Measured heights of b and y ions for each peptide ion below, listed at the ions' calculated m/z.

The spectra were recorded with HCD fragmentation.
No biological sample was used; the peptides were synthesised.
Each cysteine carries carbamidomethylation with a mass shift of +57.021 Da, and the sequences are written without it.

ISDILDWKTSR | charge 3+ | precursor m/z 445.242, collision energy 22
610.817 (100) [y10^2]
567.301 (38) [y9^2]
201.123 (8) [b2]
339.190 (8) [y5^2]
509.788 (7) [y8^2]
453.246 (6) [y7^2]
792.400 (4) [y6]
316.150 (3) [b3]
677.373 (3) [y5]
905.484 (3) [y7]
363.199 (2) [y3]
491.294 (2) [y4]
396.704 (1) [y6^2]
429.234 (1) [b4]

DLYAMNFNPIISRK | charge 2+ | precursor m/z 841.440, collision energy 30
392.182 (100) [b3]
713.467 (92) [y6]
1088.621 (81) [y9]
463.219 (75) [b4]
827.510 (65) [y7]
727.385 (55) [y12^2]
229.118 (53) [b2]
1219.662 (53) [y10]
974.578 (49) [y8]
390.246 (48) [y3]
1290.699 (39) [y11]
645.853 (37) [y11^2]
503.330 (27) [y4]
610.334 (20) [y10^2]
594.259 (14) [b5]
783.927 (14) [y13^2]
855.371 (12) [b7]
147.113 (10) [y1]
544.814 (9) [y9^2]
708.302 (8) [b6]
303.214 (6) [y2]
616.414 (5) [y5]
1453.762 (4) [y12]
969.413 (3) [b8]
1179.550 (2) [b10]

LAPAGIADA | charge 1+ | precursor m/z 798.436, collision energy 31
614.314 (100) [y7]
410.240 (68) [b5]
523.324 (25) [b6]
276.119 (8) [y3]
282.181 (8) [b3]
594.361 (8) [b7]
353.218 (5) [b4]
446.225 (5) [y5]
685.352 (5) [y8]
185.128 (4) [b2]
205.082 (3) [y2]
389.203 (2) [y4]
517.262 (2) [y6]
709.388 (1) [b8]

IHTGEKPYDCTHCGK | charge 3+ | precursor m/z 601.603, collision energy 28
776.830 (100) [y13^2]
251.150 (42) [b2]
602.271 (33) [y5]
726.306 (19) [y12^2]
1137.445 (12) [y9]
569.226 (7) [y9^2]
352.198 (6) [b3]
364.165 (5) [y3]
845.359 (5) [y14^2]
633.274 (4) [y10^2]
762.302 (4) [y6]
204.134 (3) [y2]
828.848 (3) [b14^2]
877.329 (3) [y7]
147.113 (2) [y1]
251.116 (2) [y4^2]
800.338 (2) [b13^2]
501.224 (1) [y4]
538.262 (1) [b5]
1040.392 (1) [y8]

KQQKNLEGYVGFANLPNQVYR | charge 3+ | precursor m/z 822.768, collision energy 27
776.405 (100) [y6]
1003.532 (29) [y8]
845.949 (24) [b15^2]
1278.659 (21) [y11]
789.407 (18) [b14^2]
1074.569 (18) [y9]
889.489 (12) [y7]
388.706 (11) [y6^2]
594.822 (10) [b10^2]
732.386 (10) [b13^2]
696.867 (8) [b12^2]
1089.569 (8) [b9]
338.182 (6) [y2]
1188.637 (6) [b10]
175.119 (5) [y1]
545.288 (5) [b9^2]
623.333 (5) [b11^2]
1221.637 (5) [y10]
679.352 (4) [y5]
385.219 (3) [b3]
437.251 (3) [y3]
445.248 (3) [y7^2]
869.484 (3) [b7]
1015.526 (3) [b18^2]
1245.659 (3) [b11]
1377.727 (3) [y12]
513.314 (2) [b4]
565.309 (2) [y4]
689.367 (2) [y12^2]
740.441 (2) [b6]
926.505 (2) [b8]
1146.592 (2) [b20^2]
1463.764 (2) [b13]
1690.891 (2) [b15]
435.246 (1) [b7^2]
537.788 (1) [y9^2]
639.833 (1) [y11^2]
1065.061 (1) [b19^2]
1169.601 (1) [y20^2]
1577.807 (1) [b14]

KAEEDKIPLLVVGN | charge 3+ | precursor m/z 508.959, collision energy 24
618.864 (100) [b11^2]
668.398 (39) [b12^2]
133.061 (31) [y1]
569.329 (31) [b10^2]
190.082 (29) [y2]
696.909 (18) [b13^2]
289.151 (15) [y3]
512.787 (8) [b9^2]
814.430 (5) [b7]
407.719 (3) [b7^2]
388.219 (2) [y4]
701.346 (2) [b6]
456.245 (1) [b8^2]
573.251 (1) [b5]
711.440 (1) [y7]

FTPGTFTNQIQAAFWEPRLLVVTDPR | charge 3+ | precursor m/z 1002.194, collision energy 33
272.172 (100) [y2]
175.119 (11) [y1]
949.518 (6) [y16^2]
1006.060 (4) [y17^2]
1127.111 (3) [y19^2]
1177.634 (3) [y20^2]
1627.896 (3) [y13]
249.123 (2) [b2]
403.198 (2) [b4]
504.245 (2) [b5]
583.356 (2) [y10^2]
814.451 (2) [y13^2]
885.489 (2) [y15^2]
1070.089 (2) [y18^2]
1251.169 (2) [y21^2]
1378.730 (2) [y24^2]
849.970 (1) [y14^2]
1165.705 (1) [y10]

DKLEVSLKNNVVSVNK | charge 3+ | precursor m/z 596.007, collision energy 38
261.156 (100) [y2]
244.129 (91) [b2]
447.256 (64) [y4]
546.325 (53) [y5]
147.113 (38) [y1]
357.213 (35) [b3]
873.479 (27) [y8]
360.224 (23) [y3]
486.256 (18) [b4]
585.324 (14) [b5]
645.393 (14) [y6]
759.436 (14) [y7]
1001.574 (12) [y9]
501.291 (11) [y9^2]
785.440 (9) [b7]
650.883 (8) [y12^2]
571.314 (5) [b10^2]
601.349 (5) [y11^2]
672.356 (5) [b6]
715.404 (5) [y13^2]
771.946 (5) [y14^2]
1201.690 (5) [y11]
1114.658 (4) [y10]
514.293 (3) [b9^2]
557.833 (3) [y10^2]
763.433 (3) [b14^2]
913.535 (3) [b8]

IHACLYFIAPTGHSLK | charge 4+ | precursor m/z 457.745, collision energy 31
370.208 (100) [y7^2]
739.410 (68) [y7]
482.218 (50) [b4]
810.447 (49) [y8]
595.302 (47) [b5]
405.727 (33) [y8^2]
642.357 (31) [y6]
758.365 (25) [b6]
251.150 (21) [b2]
322.187 (19) [b3]
541.309 (16) [y5]
905.434 (10) [b7]
147.113 (9) [y1]
923.531 (8) [y9]
347.229 (4) [y3]
260.197 (3) [y2]
321.682 (3) [y6^2]
462.269 (3) [y9^2]
484.288 (3) [y4]
298.155 (2) [b5^2]
535.803 (2) [y10^2]
572.296 (1) [y15^3]